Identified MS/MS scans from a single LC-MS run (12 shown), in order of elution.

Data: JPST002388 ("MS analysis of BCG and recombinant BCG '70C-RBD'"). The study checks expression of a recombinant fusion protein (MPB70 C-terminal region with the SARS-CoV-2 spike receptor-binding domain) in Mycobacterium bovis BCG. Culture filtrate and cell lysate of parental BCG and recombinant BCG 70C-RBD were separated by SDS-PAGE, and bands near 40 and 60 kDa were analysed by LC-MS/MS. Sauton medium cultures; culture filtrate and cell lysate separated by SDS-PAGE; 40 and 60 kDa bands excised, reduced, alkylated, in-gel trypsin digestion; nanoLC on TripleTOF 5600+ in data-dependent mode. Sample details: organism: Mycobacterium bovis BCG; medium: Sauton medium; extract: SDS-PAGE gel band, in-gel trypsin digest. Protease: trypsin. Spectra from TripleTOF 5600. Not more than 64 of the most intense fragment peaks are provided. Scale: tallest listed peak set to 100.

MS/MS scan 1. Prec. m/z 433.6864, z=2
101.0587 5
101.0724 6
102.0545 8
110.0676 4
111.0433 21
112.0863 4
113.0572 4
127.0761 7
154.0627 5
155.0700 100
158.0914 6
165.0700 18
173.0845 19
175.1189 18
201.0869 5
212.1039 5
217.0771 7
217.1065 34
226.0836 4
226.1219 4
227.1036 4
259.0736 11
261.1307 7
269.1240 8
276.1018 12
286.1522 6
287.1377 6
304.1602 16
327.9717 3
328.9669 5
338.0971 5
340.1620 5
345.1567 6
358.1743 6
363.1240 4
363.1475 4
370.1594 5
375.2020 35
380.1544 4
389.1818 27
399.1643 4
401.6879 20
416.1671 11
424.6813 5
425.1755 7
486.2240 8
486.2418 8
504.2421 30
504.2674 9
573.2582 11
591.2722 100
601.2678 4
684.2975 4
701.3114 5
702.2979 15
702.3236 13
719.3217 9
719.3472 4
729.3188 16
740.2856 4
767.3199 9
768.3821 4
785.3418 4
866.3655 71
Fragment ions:
y1 +R	175.1189
y2 +E	304.1602
y3 +A	375.2020
y4 +E	504.2421
y5 +S	591.2722
y6 +Q	719.3217
b2 +M[Oxidation]Q	276.1018
y1-NH3	158.0914
y2-H2O	286.1522
y2-NH3	287.1377
y3-NH3	358.1743
y4-H2O	486.2240
y5-H2O	573.2582
y6-H2O	701.3114
y6-NH3	702.2979
b2-CH4SO	212.1039
b2-NH3	259.0736
precursor-CH4SO(2+)	401.6879
precursor-H2O(2+)	424.6813
precursor-NH3(2+)	425.1755
precursor	866.3655
immonium Q	101.0724
immonium E	102.0545
immonium R-NH3	112.0863
Peptide call: M[Oxidation]QSEAER (99%)
PTMs: oxidation on M1; Elemental formula: C32H55N11O15S; Precursor error: -2.0 ppm; Share of listed intensity explained: 50%; Backbone bonds with an ion: 6 of 6

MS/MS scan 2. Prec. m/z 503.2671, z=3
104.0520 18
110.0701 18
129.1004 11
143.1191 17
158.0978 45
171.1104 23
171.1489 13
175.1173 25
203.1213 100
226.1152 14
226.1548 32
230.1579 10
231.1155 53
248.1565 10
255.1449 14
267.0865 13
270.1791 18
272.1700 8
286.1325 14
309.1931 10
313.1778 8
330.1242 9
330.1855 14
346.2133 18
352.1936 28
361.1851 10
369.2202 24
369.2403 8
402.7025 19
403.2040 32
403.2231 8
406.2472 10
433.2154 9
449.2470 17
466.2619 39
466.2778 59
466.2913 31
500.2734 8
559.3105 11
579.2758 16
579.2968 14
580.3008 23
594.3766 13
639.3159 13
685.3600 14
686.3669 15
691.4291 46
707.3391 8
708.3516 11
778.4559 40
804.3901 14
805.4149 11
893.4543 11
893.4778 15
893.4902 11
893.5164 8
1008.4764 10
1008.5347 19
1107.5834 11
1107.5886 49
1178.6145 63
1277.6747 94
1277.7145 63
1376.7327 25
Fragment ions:
y1 +R	175.1173
y2 +P	272.1700
y3 +P	369.2202
y4 +P	466.2778
y5 +K	594.3766
y6 +P	691.4291
y6(2+)	346.2133
y7 +S	778.4559
y8 +D	893.4778
y9 +D	1008.5347
y10 +V	1107.5834
y11 +A	1178.6145
y12 +V	1277.6747
y13 +V	1376.7327
b2 +MV	231.1155
b3 +V	330.1855
b5 +AV	500.2734
y1-NH3	158.0978
y2-NH3	255.1449
y3-NH3	352.1936
y4-NH3	449.2470
a2	203.1213
internal VA-CO	143.1191
internal VA	171.1104
internal PK	226.1548
internal VVA	270.1791
internal VDD	330.1242
immonium M	104.0520
Peptide call: MVVAVDDSPKPPPR (99%)
PTMs: none; Elemental formula: C66H110N18O20S; Precursor error: -4.6 ppm; Share of listed intensity explained: 59%; Backbone bonds with an ion: 13 of 13

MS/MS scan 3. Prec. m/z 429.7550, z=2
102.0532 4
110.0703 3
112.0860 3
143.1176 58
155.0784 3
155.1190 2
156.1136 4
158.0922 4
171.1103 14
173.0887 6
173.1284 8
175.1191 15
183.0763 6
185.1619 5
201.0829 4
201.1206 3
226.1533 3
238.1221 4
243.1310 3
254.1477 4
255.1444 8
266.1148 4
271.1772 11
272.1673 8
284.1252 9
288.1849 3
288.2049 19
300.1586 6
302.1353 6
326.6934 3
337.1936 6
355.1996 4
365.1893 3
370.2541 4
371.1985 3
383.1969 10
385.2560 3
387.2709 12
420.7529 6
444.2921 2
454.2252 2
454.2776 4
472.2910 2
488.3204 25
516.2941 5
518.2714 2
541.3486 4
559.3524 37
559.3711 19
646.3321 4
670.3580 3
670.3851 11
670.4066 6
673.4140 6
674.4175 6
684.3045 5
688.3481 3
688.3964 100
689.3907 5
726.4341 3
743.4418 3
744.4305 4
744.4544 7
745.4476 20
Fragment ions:
y1 +R	175.1191
y2 +I	288.2049
y3 +V	387.2709
y4 +T	488.3204
y5 +A	559.3524
y6 +E	688.3964
b2 +GI	171.1103
b3 +E	300.1586
b4 +A	371.1985
y1-NH3	158.0922
y2-NH3	271.1772
y3-NH3	370.2541
y5-H2O	541.3486
y6-H2O	670.3851
b5-H2O	454.2252
a2	143.1176
a3	272.1673
precursor-H2O(2+)	420.7529
internal AT-H2O	155.0784
internal AT	173.0887
internal TV-CO	173.1284
internal EA-H2O	183.0763
internal EA	201.0829
internal TV	201.1206
internal IE	243.1310
internal EAT-H2O	284.1252
internal EAT	302.1353
immonium E	102.0532
immonium R-NH3	112.0860
y6+i	689.3907
Peptide call: GIEATVIR (99%)
PTMs: none; Elemental formula: C37H67N11O12; Precursor error: -1.9 ppm; Share of listed intensity explained: 69%; Backbone bonds with an ion: 6 of 7

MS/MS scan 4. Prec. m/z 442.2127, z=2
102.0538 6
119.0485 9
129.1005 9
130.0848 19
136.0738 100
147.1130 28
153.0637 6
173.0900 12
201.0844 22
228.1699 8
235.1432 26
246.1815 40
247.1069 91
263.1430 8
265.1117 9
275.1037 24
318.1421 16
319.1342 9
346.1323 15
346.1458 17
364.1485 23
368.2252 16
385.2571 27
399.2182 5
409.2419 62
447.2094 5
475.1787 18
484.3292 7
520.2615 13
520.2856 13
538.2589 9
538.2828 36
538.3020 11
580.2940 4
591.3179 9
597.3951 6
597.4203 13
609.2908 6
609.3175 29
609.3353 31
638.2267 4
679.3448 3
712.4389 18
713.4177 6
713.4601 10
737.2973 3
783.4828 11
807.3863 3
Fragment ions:
y1 +K	147.1130
y2 +V	246.1815
y3 +Y	409.2419
y4 +E	538.2828
y5 +A	609.3175
b2 +[Gln->pyro-Glu]-QY	275.1037
b3 +A	346.1458
b4 +E	475.1787
b5 +Y	638.2267
b6 +V	737.2973
y1-H2O	129.1005
y1-NH3	130.0848
y2-H2O	228.1699
y4-H2O	520.2856
y5-H2O	591.3179
a2	247.1069
a3	318.1421
internal AE-CO	173.0900
internal AE	201.0844
internal YAE-H2O	346.1323
internal YAE	364.1485
immonium E	102.0538
immonium Y	136.0738
Peptide call: [Gln->pyro-Glu]-QYAEYVK (99%)
PTMs: cyclisation to pyroglutamate on the N-terminus; Elemental formula: C42H58N8O13; Precursor error: -1.7 ppm; Share of listed intensity explained: 69%; Backbone bonds with an ion: 5 of 6

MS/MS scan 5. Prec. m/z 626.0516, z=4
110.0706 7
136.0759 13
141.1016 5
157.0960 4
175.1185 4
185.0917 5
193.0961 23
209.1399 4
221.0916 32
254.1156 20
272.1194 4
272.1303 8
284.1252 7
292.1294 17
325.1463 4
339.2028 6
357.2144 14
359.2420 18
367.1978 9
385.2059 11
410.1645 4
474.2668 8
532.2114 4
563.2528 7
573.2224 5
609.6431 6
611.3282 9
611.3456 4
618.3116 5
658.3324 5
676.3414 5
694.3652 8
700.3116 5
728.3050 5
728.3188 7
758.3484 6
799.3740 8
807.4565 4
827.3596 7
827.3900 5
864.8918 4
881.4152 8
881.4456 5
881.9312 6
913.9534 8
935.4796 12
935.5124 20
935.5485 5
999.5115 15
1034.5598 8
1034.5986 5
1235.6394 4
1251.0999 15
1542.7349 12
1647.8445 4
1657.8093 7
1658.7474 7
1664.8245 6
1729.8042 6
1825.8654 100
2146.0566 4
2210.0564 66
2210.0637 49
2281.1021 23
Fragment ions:
y1 +R	175.1185
y3 +AL	359.2420
y4 +D	474.2668
y5 +H	611.3282
y6 +M[Oxidation]	758.3484
y9 +GAL	999.5115
y11 +HV	1235.6394
y11(2+)	618.3116
y14 +GSY	1542.7349
y15 +D	1657.8093
y16(2+) +A	864.8918
y17 +P	1825.8654
y21	2210.0637
y22 +A	2281.1021
b2 +GY	221.0916
b3 +A	292.1294
b6 +PSS	563.2528
b7 +I	676.3414
y6-CH4SO	694.3652
y7-CH4SO	807.4565
y9-CH4SO	935.5124
y10-CH4SO	1034.5598
y16-CH4SO	1664.8245
y21-CH4SO	2146.0566
b7-H2O	658.3324
a2	193.0961
precursor(2+)	1251.0999
internal VG	157.0960
internal PS	185.0917
internal PSS-H2O	254.1156
internal PSS	272.1194
internal PAD	284.1252
internal PSSI	385.2059
immonium H	110.0706
immonium Y	136.0759
Peptide call: GYAPSSIPADGSYHVGALM[Oxidation]HDALR (99%)
PTMs: oxidation on M19; Elemental formula: C109H165N31O35S; Precursor error: -1.3 ppm; Share of listed intensity explained: 67%; Backbone bonds with an ion: 14 of 23

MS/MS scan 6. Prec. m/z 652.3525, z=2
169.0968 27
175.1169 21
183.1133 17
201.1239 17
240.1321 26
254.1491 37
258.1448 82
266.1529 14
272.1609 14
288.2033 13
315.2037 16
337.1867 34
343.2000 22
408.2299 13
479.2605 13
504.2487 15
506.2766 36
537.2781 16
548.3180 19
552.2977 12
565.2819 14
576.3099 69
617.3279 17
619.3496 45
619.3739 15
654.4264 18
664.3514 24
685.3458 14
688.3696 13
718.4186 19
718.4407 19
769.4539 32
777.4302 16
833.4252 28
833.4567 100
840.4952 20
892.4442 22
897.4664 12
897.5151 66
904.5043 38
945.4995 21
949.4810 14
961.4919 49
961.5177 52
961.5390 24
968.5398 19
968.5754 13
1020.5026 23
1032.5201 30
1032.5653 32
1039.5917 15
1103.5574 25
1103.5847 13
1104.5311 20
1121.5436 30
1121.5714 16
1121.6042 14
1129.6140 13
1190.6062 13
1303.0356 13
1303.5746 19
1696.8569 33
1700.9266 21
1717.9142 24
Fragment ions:
y1 +R	175.1169
y2 +I	288.2033
y4 +M[Oxidation]A	506.2766
y5 +I	619.3496
y6 +V	718.4186
y7 +D	833.4567
y8 +A	904.5043
y9 +G	961.5177
y10 +A	1032.5653
y11 +A	1103.5847
y11(2+)	552.2977
y12 +S	1190.6062
b2 +LS	201.1239
b3 +A	272.1609
b4 +A	343.2000
b8	685.3458
b10 +IM[Oxidation]	945.4995
b12 +AI	1129.6140
y6-CH4SO	654.4264
y7-CH4SO	769.4539
y7-H2O(2+)	408.2299
y8-CH4SO	840.4952
y9-CH4SO	897.5151
y11-CH4SO	1039.5917
b2-H2O	183.1133
b3-H2O	254.1491
a4	315.2037
Peptide call: LSAAGADVIM[Oxidation]AIR (99%)
PTMs: oxidation on M10; Elemental formula: C55H98N16O18S; Precursor error: -4.7 ppm; Share of listed intensity explained: 45%; Backbone bonds with an ion: 12 of 12

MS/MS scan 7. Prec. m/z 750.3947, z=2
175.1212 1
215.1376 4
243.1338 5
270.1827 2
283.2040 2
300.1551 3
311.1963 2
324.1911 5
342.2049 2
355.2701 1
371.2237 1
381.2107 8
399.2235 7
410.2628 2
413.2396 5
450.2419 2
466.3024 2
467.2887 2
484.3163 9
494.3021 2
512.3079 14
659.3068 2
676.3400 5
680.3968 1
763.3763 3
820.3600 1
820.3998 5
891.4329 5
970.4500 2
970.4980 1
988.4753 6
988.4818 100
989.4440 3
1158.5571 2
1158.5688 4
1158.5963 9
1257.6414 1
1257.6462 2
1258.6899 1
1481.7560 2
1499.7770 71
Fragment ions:
y1 +R	175.1212
y3 +FQ	450.2419
y5 +PE	676.3400
y6 +S	763.3763
y7 +G	820.3998
y8 +A	891.4329
y9 +P	988.4818
y11 +GL	1158.5963
y12 +V	1257.6462
b2 +EL	243.1338
b3 +V	342.2049
b4 +G	399.2235
b5 +L	512.3079
b7 +PA	680.3968
y5-NH3	659.3068
b3-H2O	324.1911
b4-H2O	381.2107
b5-H2O	494.3021
a2	215.1376
a4	371.2237
a5	484.3163
precursor	1499.7770
internal LVG	270.1827
Peptide call: ELVGLPAGSPEFQR (99%)
PTMs: none; Elemental formula: C67H106N18O21; Precursor error: -2.1 ppm; Share of listed intensity explained: 87%; Backbone bonds with an ion: 10 of 13

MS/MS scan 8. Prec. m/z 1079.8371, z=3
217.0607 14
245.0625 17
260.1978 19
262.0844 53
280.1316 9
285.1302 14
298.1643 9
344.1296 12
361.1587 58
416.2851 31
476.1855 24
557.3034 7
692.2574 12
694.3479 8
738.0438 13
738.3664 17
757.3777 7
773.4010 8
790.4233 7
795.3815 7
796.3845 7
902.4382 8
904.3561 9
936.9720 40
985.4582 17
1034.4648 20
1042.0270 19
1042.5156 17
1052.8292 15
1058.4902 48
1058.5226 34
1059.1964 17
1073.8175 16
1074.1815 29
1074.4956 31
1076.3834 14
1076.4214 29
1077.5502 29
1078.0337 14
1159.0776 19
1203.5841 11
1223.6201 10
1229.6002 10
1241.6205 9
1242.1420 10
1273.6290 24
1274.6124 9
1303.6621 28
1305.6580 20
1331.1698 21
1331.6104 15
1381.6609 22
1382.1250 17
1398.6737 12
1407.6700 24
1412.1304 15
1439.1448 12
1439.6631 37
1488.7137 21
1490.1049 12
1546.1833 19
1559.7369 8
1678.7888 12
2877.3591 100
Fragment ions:
y2 +LK	260.1978
y4 +GV	416.2851
y10	1203.5841
y15	1678.7888
y18(2+) +FTR	1042.0270
y19(2+) +A	1077.5502
y20(2+) +Y	1159.0776
y22(2+) +TQ	1273.6290
y23(2+) +D	1331.1698
y24(2+) +T	1381.6609
y25 +D	2877.3591
y25(2+)	1439.1448
y26(2+) +V	1488.7137
b2 +M[Oxidation]N	262.0844
b3 +V	361.1587
b4 +D	476.1855
b6 +TD	692.2574
b13	1559.7369
b27(2+)	1546.1833
y7-H2O	790.4233
y22-CH4SO(2+)	1241.6205
b2-NH3	245.0625
b3-NH3	344.1296
b8-NH3	904.3561
precursor-H2O(3+)	1073.8175
precursor-NH3(3+)	1074.1815
y18(2+)+i	1042.5156
y19(2+)+i	1078.0337
y22-CH4SO(2+)+i	1242.1420
y25(2+)+i	1439.6631
Peptide call: M[Oxidation]NVDTDTQYAFTRPIAGHM[Oxidation]FTNYDGVLK (90%)
PTMs: oxidation on M1 and oxidation on M19; Elemental formula: C142H213N37O46S2; Precursor error: -0.4 ppm; Share of listed intensity explained: 55%; Backbone bonds with an ion: 13 of 27

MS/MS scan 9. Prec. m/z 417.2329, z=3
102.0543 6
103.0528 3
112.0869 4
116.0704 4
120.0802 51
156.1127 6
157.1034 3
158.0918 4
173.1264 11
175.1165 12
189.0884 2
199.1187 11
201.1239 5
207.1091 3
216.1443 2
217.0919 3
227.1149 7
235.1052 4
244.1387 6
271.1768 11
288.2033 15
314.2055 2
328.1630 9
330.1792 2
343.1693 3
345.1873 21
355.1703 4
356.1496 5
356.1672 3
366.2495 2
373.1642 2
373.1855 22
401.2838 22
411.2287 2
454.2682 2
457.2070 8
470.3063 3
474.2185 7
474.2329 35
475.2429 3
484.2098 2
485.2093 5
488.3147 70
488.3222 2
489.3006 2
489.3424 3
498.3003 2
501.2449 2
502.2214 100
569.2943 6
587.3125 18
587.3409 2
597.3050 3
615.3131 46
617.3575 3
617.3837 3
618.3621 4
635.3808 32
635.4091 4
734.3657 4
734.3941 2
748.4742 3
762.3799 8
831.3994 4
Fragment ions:
y1 +R	175.1165
y2 +L	288.2033
y3 +L	401.2838
y4 +S	488.3222
y5 +F	635.3808
y6 +L	748.4742
b2 +RS	244.1387
b3 +E	373.1855
b4 +E	502.2214
b5 +L	615.3131
b6 +F	762.3799
y1-NH3	158.0918
y2-NH3	271.1768
y4-H2O	470.3063
y5-H2O	617.3837
y5-NH3	618.3621
b2-NH3	227.1149
b3-H2O	355.1703
b3-NH3	356.1496
b4-H2O	484.2098
b4-NH3	485.2093
b5-H2O	597.3050
b7-H2O	831.3994
a2	216.1443
a3	345.1873
a4	474.2329
a5	587.3125
a6	734.3941
precursor-H2O(3+)	411.2287
internal SL-CO	173.1264
internal SL	201.1239
internal FS-CO	207.1091
internal FS	235.1052
internal SLL	314.2055
immonium E	102.0543
immonium R-NH3	112.0869
immonium F	120.0802
a4+i	475.2429
Peptide call: RSEELFSLLR (99%)
PTMs: none; Elemental formula: C55H92N16O17; Precursor error: -4.6 ppm; Share of listed intensity explained: 75%; Backbone bonds with an ion: 8 of 9

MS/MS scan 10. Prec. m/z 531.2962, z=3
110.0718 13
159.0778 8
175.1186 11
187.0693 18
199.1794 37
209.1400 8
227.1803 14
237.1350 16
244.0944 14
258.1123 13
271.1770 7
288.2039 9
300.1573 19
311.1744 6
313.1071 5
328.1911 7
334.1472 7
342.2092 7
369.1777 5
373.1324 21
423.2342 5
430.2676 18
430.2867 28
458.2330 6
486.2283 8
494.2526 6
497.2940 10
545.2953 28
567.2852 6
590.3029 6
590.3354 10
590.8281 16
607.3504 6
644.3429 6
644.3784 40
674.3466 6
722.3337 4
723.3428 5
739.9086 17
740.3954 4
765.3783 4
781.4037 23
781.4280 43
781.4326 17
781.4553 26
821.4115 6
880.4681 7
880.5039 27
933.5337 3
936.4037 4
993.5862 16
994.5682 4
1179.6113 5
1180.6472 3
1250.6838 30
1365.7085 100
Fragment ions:
y1 +R	175.1186
y2 +L	288.2039
y4 +AA	430.2867
y5 +D	545.2953
y6 +V	644.3784
y7 +H	781.4326
y8 +V	880.5039
y9 +L	993.5862
y9(2+)	497.2940
y11 +GE	1179.6113
y11(2+)	590.3354
y12 +A	1250.6838
y13 +D	1365.7085
y14(2+) +L	739.9086
b2 +LL	227.1803
b3 +D	342.2092
y2-NH3	271.1770
y13-H2O(2+)	674.3466
a2	199.1794
internal DA-CO	159.0778
internal DA	187.0693
internal VH-CO	209.1400
internal VH	237.1350
internal DAG	244.0944
internal AGE	258.1123
internal LDA	300.1573
internal DAGE	373.1324
immonium H	110.0718
Peptide call: LLDAGELVHVDAALR (99%)
PTMs: none; Elemental formula: C70H118N20O22; Precursor error: -3.9 ppm; Share of listed intensity explained: 69%; Backbone bonds with an ion: 12 of 14

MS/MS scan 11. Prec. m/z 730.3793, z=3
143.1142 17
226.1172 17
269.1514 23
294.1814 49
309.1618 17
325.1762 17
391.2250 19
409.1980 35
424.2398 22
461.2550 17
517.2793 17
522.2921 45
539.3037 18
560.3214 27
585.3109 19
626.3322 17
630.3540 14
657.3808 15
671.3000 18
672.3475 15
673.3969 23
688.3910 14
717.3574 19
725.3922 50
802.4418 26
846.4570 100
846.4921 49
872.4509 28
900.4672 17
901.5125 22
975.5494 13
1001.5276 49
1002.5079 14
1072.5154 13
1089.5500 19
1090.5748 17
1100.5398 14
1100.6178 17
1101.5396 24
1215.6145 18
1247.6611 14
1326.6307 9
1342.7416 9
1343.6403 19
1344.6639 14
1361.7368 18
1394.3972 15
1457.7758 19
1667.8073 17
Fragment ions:
y2 +FK	294.1814
y3 +D	409.1980
y4 +I	522.2921
y7 +PQV	846.4570
y9 +DQ	1089.5500
b6	626.3322
b7 +V	725.3922
b8 +F	872.4509
b9 +E	1001.5276
b10 +V	1100.5398
b11 +D	1215.6145
b12 +Q	1343.6403
b15 +PQV	1667.8073
y9-NH3	1072.5154
b12-NH3	1326.6307
internal QP	226.1172
b12+i	1344.6639
Peptide call: WPAGTIVFEVDQPQVIDFK (99%)
PTMs: none; Elemental formula: C104H153N23O29; Precursor error: -2.0 ppm; Share of listed intensity explained: 46%; Backbone bonds with an ion: 10 of 18

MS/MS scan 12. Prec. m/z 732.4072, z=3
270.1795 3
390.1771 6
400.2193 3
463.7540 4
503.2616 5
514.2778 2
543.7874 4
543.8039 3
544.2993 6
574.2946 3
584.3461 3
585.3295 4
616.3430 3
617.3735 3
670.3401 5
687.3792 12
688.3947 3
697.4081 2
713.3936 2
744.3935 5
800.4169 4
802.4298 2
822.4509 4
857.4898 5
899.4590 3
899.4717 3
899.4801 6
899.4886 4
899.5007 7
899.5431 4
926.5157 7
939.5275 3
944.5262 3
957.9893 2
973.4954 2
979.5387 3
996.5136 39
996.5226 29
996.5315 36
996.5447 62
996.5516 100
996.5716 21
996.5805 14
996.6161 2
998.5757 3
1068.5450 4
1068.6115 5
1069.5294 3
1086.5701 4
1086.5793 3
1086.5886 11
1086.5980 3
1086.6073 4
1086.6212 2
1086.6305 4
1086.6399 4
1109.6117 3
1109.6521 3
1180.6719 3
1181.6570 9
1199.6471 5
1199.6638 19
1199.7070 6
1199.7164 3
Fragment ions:
y5	617.3735
y6 +A	688.3947
y7 +N	802.4298
y8 +P	899.4886
y9 +P	996.5447
y10 +I	1109.6117
y11 +A	1180.6719
b3 +FNQ	390.1771
b4 +I	503.2616
b5 +L	616.3430
b6 +A	687.3792
b7 +G	744.3935
b8 +L	857.4898
b9 +S	944.5262
b11 +AA	1086.5980
b12 +I	1199.6638
y3-NH3	400.2193
y9-NH3	979.5387
b6-NH3	670.3401
b9-H2O	926.5157
b11-H2O	1068.6115
b11-NH3	1069.5294
b12-H2O	1181.6570
Peptide call: FNQILAGLSAAIPPNASLLER (99%)
PTMs: none; Elemental formula: C99H163N27O29; Precursor error: -5.1 ppm; Share of listed intensity explained: 32%; Backbone bonds with an ion: 14 of 20